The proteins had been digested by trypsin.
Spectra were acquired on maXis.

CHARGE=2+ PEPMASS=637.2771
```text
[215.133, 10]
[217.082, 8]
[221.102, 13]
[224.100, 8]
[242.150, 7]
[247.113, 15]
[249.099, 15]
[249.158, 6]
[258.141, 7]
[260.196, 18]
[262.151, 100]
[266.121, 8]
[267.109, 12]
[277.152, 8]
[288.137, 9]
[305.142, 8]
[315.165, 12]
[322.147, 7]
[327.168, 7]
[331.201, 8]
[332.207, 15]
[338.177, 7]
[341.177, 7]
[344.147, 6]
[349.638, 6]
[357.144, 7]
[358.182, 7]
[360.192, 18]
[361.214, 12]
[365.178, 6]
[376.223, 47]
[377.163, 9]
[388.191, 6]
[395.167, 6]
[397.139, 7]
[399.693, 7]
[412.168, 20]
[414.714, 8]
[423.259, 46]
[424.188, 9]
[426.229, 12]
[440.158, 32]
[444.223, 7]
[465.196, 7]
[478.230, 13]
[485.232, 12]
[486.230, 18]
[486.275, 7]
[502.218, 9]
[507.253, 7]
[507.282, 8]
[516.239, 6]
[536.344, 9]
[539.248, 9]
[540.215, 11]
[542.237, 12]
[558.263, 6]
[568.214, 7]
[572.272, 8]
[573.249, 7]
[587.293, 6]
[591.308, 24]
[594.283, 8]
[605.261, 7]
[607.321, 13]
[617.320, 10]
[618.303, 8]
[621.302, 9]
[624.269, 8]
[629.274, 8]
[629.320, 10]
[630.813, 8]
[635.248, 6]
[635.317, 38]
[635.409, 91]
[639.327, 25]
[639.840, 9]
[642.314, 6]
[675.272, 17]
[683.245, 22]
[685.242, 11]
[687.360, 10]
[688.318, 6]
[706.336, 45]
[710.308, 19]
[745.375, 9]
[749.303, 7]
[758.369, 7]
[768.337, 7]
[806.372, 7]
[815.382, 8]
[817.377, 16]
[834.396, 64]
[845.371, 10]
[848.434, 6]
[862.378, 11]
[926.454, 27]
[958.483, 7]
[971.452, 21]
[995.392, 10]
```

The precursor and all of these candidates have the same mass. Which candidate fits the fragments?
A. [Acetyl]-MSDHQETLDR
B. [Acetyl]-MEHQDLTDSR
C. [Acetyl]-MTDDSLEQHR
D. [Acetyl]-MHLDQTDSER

(B)
Series b and y, matched ions: 0 for A, 10 for B, 0 for C and 1 for D.

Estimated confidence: almost certain, 99%
Interpreted peaks:
262.15 y2
478.23 y4
591.31 y5
706.34 y6
834.40 y7
971.45 y8
486.23 y8^2
440.16 b3
568.21 b4
683.25 b5
542.24 y9-17^2
412.17 a3
395.17 internal EHQ